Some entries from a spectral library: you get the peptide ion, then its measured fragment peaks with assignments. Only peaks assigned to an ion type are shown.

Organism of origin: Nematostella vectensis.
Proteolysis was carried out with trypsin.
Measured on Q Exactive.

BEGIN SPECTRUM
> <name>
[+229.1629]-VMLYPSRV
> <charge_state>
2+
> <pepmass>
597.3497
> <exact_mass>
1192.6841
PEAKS
112.087 <12%> immonium R-NH3
136.075 <34%> immonium Y
230.169 <100%> cleaved tag
257.160 <16%> y2-NH3
301.243 <36%> a1
329.237 <45%> b1
344.191 <6%> y3-NH3
359.202 <6%> y6-NH3^2+
441.244 <32%> y4-NH3
458.271 <15%> y4
460.278 <40%> b2
538.808 <31%> b7^2+
545.367 <8%> a3
573.362 <76%> b3
588.342 <8%> precursor-H2O^2+
604.307 <6%> y5-NH3
621.333 <11%> y5
708.429 <16%> a4
734.417 <13%> y6
736.424 <79%> b4
865.457 <47%> y7
920.511 <8%> b6
END SPECTRUM
Confidence: 0.99

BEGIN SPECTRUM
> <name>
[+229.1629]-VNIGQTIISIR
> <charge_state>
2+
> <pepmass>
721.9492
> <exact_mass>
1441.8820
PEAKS
158.092 <11%> y1-NH3
173.128 <12%> internal-IS-CO
175.118 <67%> y1
201.123 <11%> internal-IS
230.169 <100%> cleaved tag
271.175 <9%> y2-NH3
288.202 <6%> y2
301.243 <42%> a1
329.237 <44%> b1
358.207 <10%> y3-NH3
375.234 <9%> y3
443.280 <41%> b2
528.369 <16%> a3
556.364 <17%> b3
613.385 <19%> b4
702.448 <6%> y6
741.443 <20%> b5
824.480 <28%> b6-H2O
842.490 <38%> b6
887.527 <36%> y8
937.563 <6%> b7-H2O
955.574 <25%> b7
1000.611 <15%> y9
1068.658 <12%> b8
1097.628 <6%> y10-NH3
1114.654 <57%> y10
1137.679 <9%> b9-H2O
1155.690 <9%> b9
END SPECTRUM
Confidence: 0.99

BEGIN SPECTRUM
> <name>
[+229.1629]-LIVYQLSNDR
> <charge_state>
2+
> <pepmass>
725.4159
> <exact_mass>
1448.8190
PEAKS
101.071 <7%> immonium Q
112.087 <7%> immonium R-NH3
136.075 <16%> immonium Y
158.092 <10%> y1-NH3
175.118 <65%> y1
230.169 <100%> cleaved tag
273.118 <5%> y2-NH3
292.127 <8%> internal-YQ
315.258 <24%> a1
343.253 <53%> b1
387.161 <5%> y3-NH3
428.342 <7%> a2
456.336 <36%> b2
491.218 <5%> y4
555.404 <34%> b3
604.302 <6%> y5
718.465 <16%> b4
732.361 <5%> y6
846.525 <23%> b5
895.420 <14%> y7
959.608 <6%> b6
994.490 <22%> y8
1107.575 <29%> y9
END SPECTRUM
Confidence: 0.99

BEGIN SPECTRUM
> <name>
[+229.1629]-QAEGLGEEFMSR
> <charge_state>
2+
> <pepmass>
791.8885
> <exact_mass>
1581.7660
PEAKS
102.055 <16%> immonium E
120.080 <44%> immonium F
158.092 <11%> y1-NH3
175.118 <44%> y1
230.169 <100%> cleaved tag
245.123 <11%> y2-NH3
330.232 <18%> a1
358.227 <41%> b1
429.264 <13%> b2
540.258 <13%> y4
558.305 <10%> b3
615.325 <9%> b4
669.296 <9%> y5
728.408 <8%> b5
1043.515 <15%> b8
1225.535 <9%> y11
END SPECTRUM
Confidence: 0.99

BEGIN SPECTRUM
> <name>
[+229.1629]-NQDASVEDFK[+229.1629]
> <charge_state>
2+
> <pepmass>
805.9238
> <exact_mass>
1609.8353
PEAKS
230.169 <100%> cleaved tag
316.216 <5%> a1
344.211 <24%> b1
376.274 <32%> y1
444.274 <6%> a2
472.268 <13%> b2
523.341 <59%> y2
587.295 <42%> b3
638.368 <9%> y3
658.332 <9%> b4
745.364 <12%> b5
767.406 <8%> y4
844.432 <7%> b6
953.505 <5%> y6
973.471 <6%> b7
1024.547 <10%> y7
1088.498 <20%> b8
END SPECTRUM
Confidence: 0.99

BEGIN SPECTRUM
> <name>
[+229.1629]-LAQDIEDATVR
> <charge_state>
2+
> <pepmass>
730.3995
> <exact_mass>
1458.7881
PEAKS
158.092 <10%> y1-NH3
173.128 <6%> internal-TV-CO
175.118 <69%> y1
201.122 <7%> internal-TV
230.169 <81%> cleaved tag
245.075 <4%> internal-ED
274.186 <8%> y2
315.257 <31%> a1
343.252 <47%> b1
358.206 <5%> y3-NH3
375.233 <5%> y3
386.295 <5%> a2
414.289 <24%> b2
428.259 <5%> y4-H2O
446.270 <100%> y4
542.347 <14%> b3
561.295 <17%> y5
657.373 <69%> b4
690.337 <5%> y6
770.457 <27%> b5
803.420 <45%> y7
899.498 <16%> b6
918.447 <11%> y8
1014.525 <53%> b7
1046.504 <11%> y9
1085.562 <14%> b8
1117.542 <38%> y10
1168.598 <11%> b9-H2O
1186.609 <11%> b9
END SPECTRUM
Confidence: 0.99